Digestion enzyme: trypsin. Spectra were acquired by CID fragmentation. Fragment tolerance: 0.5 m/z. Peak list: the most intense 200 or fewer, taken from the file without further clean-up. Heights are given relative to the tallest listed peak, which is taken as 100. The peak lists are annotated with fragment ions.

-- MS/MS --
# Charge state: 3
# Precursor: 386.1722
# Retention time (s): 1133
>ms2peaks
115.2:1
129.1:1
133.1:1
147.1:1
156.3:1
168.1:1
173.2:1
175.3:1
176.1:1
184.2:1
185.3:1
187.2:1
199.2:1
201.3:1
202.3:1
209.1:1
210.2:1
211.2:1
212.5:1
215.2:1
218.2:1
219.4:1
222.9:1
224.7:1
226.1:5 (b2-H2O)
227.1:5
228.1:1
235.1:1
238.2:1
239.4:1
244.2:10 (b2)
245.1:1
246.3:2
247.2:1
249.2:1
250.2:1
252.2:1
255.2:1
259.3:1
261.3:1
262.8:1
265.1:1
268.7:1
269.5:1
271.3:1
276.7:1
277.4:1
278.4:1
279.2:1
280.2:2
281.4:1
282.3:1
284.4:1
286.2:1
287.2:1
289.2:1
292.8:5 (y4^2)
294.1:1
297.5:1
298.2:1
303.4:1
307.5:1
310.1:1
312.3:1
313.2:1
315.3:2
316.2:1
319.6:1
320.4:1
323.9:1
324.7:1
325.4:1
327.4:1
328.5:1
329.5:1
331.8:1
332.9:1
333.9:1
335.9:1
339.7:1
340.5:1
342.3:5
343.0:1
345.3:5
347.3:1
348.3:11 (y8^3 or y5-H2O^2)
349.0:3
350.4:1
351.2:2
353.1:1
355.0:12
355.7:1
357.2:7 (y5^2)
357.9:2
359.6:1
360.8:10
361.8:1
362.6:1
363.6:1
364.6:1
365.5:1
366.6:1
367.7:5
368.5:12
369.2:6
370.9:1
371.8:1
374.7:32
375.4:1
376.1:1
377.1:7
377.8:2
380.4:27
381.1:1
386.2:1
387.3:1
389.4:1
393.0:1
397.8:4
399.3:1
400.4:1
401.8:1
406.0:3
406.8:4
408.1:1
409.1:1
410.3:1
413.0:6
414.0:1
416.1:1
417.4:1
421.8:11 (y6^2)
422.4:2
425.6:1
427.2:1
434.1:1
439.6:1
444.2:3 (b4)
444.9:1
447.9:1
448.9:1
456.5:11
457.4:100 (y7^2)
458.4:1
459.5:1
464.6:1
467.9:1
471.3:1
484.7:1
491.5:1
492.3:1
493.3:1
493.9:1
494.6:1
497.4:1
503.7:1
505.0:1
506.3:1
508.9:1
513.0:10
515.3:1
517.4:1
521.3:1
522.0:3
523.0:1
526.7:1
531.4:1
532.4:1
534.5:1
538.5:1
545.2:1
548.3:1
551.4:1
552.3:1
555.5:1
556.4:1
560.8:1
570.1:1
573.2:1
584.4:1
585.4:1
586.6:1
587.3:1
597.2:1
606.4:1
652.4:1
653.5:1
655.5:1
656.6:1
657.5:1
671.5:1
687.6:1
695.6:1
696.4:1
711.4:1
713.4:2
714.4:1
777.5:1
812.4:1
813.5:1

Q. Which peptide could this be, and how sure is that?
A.
* DQAEEWHNK, 0.98